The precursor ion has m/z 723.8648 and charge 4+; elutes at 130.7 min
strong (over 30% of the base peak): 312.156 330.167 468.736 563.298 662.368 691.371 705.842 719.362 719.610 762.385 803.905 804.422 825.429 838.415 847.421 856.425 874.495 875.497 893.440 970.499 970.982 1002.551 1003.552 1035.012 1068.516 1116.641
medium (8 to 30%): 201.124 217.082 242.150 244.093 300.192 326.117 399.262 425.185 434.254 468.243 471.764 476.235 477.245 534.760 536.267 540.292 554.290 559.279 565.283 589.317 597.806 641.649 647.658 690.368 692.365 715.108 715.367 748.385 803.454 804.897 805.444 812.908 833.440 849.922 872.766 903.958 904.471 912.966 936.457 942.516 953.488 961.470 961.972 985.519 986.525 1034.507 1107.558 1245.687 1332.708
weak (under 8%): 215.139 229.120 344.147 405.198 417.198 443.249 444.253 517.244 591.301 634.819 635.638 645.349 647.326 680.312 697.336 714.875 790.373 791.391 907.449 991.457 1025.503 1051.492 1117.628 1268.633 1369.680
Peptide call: LLRFQ(+0.98)SSHHSTDITSLDQYVERMK (probable)
Modifications: deamidation on Q5
Formula: C125H198N36O41S
Matched intensity: 53%
Bonds covered: 13 of 23
Protein match: Endoplasmin (Hsp90b1, P08113)
Residues the ladder does not order: L1-H8, T11-D12, R22-K24
Explained peaks: 201.124: int SL; 215.139: int IT; 217.082: int Q(+0.98)S; 229.120: int DI; 244.093: int DQ; 312.156: int TDI-H2O; 330.167: int TDI; 417.198: int STDI; 434.254: y3; 468.243: y7-H2O++; 468.736: y7-NH3++; 477.245: y7++; 534.760: y8++; 554.290: b9++; 563.298: y4; 591.301: y9++; 597.806: b10++; 634.819: y10++; 641.649: y16+++; 647.326: b17+++; 647.658: b17+++ M+1; 662.368: y5; 697.336: b12-NH3++; 705.842: b12++; 719.362: p-H2O++++; 719.610: p-NH3++++; 762.385: b13++; 803.905: b14-H2O++; 812.908: b14++; 825.429: y6; 847.421: b15-H2O++; 849.922: y14++; 856.425: b15++; 893.440: y15++; 903.958: b16-H2O++; 912.966: b16++; 936.457: y7-NH3; 953.488: y7; 961.470: b17-H2O++; 961.972: y16++; 1025.503: b18-H2O++; 1034.507: b18++; 1035.012: b18++ M+1; 1051.492: y8-NH3; 1068.516: y8; 1268.633: y10; 1369.680: y11

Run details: Species of origin: Mus musculus. Recorded for this sample: material: primary hepatocytes; genotype: liver-specific Cluh knockout. Peptides were generated by digestion with trypsin. Note that the data were acquired on Q Exactive with HCD fragmentation.